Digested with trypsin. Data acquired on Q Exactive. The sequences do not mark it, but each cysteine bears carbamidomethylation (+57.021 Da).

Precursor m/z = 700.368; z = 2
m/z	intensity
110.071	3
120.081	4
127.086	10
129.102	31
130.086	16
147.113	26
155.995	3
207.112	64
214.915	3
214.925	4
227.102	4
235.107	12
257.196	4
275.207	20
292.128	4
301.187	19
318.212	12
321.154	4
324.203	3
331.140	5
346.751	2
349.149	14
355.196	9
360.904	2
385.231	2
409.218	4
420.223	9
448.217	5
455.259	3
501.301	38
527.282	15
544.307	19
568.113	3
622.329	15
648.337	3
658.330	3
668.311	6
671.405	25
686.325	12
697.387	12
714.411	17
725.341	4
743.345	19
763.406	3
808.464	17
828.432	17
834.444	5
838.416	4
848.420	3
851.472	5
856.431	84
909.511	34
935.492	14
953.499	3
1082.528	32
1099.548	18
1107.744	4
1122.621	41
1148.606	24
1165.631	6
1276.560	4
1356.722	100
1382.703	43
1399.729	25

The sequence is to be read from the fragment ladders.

The 2+ precursor ion, m/z 700.368, has neutral mass 1398.721 Da.

Take water plus a proton (19.018) as the start and read the y series from the C-terminus:
y1 147.113: +128.095 = K
y2 318.212: +171.099 = K(+43.01)
y4 544.307: +226.095 = perhaps E + P (order unknown)
y6 714.411: +170.104 = perhaps A + V, or G + L/I (order unknown)
y7 851.472: +137.061 = H
y ion 1165.631: +314.159 = perhaps K + W (order unknown)
MH+ minus the last y ion: 234.10 = perhaps A + Y, or F + S, or H + P (order unknown)

b series (read from the N-terminus; start 1.007, a proton):
b2 235.107: +234.100 = perhaps A + Y, or F + S, or H + P (order unknown)
b3 292.128: +57.021 = G
b4 349.149: +57.021 = G
b5 448.217: +99.068 = V
b7 686.325: +238.108 = perhaps H + T (order unknown)
b8 743.345: +57.020 = G
b9 856.431: +113.086 = L/I
b11 1082.528: +226.097 = perhaps E + P (order unknown)
What is left from the last b ion to MH+ less water: 299.19 = a gap of unknown composition

The complement of y 851.472 lies 101.05 from b 448.217: T

Sequence with mass gaps: [234.100]GGVTHGL[226.097]K(carb)K. L stands for leucine or isoleucine, which have the same mass.

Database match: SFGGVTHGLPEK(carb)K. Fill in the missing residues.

234.100 = SF (calculated 234.100)
226.097 = PE (calculated 226.095)
Whole peptide: calculated 1398.726 Da, measured 1398.721.

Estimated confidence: fairly confident
Peak labels: 110.07 imm H, 120.08 imm F, 129.10 y1-18, 130.09 y1-17, 147.11 y1, 207.11 a2, 227.10 internal PE, 235.11 b2, 292.13 b3, 301.19 y2-17, 318.21 y2, 321.15 a4, 331.14 b4-18, 349.15 b4, 409.22 internal THGL, 420.22 a5, 448.22 b5, 527.28 y4-17, 544.31 y4, 648.34 y12-17(2+), 658.33 a7, 668.31 b7-18, 686.33 b7, 697.39 y6-17, 714.41 y6, 725.34 b8-18, 743.35 b8, 828.43 a9, 834.44 y7-17, 838.42 b9-18, 851.47 y7, 856.43 b9, 935.49 y8-17, 1082.53 b11, 1148.61 y11-17, 1165.63 y11, 1399.73 precursor